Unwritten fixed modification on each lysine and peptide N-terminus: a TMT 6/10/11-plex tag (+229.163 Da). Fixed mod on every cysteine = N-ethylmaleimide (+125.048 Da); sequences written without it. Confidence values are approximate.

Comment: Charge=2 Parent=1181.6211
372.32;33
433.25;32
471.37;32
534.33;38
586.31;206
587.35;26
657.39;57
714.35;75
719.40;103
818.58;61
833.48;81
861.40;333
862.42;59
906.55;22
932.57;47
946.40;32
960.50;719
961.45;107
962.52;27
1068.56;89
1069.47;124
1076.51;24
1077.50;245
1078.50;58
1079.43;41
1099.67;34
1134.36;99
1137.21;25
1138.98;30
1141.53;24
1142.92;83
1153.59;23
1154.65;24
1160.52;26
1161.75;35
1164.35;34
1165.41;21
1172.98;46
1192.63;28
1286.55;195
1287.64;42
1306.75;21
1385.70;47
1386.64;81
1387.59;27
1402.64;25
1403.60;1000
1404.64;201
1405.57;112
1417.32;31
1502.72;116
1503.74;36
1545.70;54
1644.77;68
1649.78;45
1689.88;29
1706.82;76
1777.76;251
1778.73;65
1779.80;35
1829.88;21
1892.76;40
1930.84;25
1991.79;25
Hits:
1) AAVDAGFVPNDM[Oxidation]Q[Ammonia-loss]VGQTGK (55%)
2) AAVDAGFVPN[Ammonia-loss]DM[Oxidation]QVGQTGK (35%)
Same sequence; the site is what is uncertain.
Source protein: Electron transfer flavoprotein subunit alpha, mitochondrial (Etfa, Q99LC5); Protein positions: 250-268; Protein's organism: Mus musculus; Measured neutral mass: 2361.228 Da
Peak labels, taking the likeliest candidate: 433.25 = y2, 534.33 = y3, 719.40 = y5, 818.58 = y6, 1076.51 = y8, 1402.64 = y11, 946.40 = y16^2, 372.32 = b2, 471.37 = b3, 586.31 = b4, 657.39 = b5, 714.35 = b6, 861.40 = b7, 960.50 = b8, 1286.55 = b11, 1385.70 = y11-NH3, 1153.59 = b10-H2O, 1154.65 = b10-NH3, 833.48 = a7, 932.57 = a8, 587.35 = b4+i, 862.42 = b7+i, 961.45 = b8+i

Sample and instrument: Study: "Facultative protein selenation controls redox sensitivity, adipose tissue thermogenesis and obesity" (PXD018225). Sample: Mus musculus. For digestion, trypsin was used. Data were collected with CID fragmentation on LTQ Orbitrap Velos. Fragments were measured at unit resolution, so match them within 0.5 m/z.